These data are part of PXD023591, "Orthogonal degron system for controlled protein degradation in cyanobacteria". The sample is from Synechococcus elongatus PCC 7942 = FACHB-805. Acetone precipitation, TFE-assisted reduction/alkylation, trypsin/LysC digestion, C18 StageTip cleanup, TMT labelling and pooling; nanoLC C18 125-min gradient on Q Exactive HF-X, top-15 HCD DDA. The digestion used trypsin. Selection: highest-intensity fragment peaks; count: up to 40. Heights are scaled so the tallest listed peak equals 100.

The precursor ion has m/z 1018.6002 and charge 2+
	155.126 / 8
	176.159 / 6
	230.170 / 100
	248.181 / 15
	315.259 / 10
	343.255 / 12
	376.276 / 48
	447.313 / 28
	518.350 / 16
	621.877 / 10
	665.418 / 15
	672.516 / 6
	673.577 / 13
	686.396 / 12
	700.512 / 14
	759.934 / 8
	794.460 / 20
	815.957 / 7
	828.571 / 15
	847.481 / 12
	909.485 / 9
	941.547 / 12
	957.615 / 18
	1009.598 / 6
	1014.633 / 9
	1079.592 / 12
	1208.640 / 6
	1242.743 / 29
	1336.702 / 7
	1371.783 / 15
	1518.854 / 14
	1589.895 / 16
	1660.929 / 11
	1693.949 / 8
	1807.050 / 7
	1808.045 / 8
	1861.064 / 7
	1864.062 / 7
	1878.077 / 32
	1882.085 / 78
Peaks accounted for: y(1) at 376.276 | y(2) at 447.313 | y(3) at 518.350 | y(4) at 665.418 | y(5) at 794.460 | y(6) at 909.485 | y(8) at 1079.592 | y(9) at 1208.640 | y(10) at 1336.702 | y(11) at 1693.949 | y(11)++ at 847.481 | b(1) at 343.255 | b(2) at 700.512 | b(3) at 828.571 | b(4) at 957.615 | b(5) at 1014.633 | b(7) at 1242.743 | b(7)++ at 621.877 | b(8) at 1371.783 | b(8)++ at 686.396 | b(9) at 1518.854 | b(9)++ at 759.934 | b(10) at 1589.895 | b(11) at 1660.929 | a(1) at 315.259 | a(2) at 672.516 | p-H2O++ at 1009.598 | whole tag at 230.170
Peptide candidates:
1. [TMT6plex]-IK[TMT6plex]QEGLDEFAAK[TMT6plex] - 99%
PTMs: a TMT 6/10/11-plex tag on the N-terminus, a TMT 6/10/11-plex tag on K2 and a TMT 6/10/11-plex tag on K12
Bond coverage: 11 of 11
Protein: Fructose-1,6-bisphosphate aldolase (cbbA, Q8VW88)
Species: Synechococcus elongatus
Measured neutral mass: 2035.186 Da
Order not fixed by the main ion series: none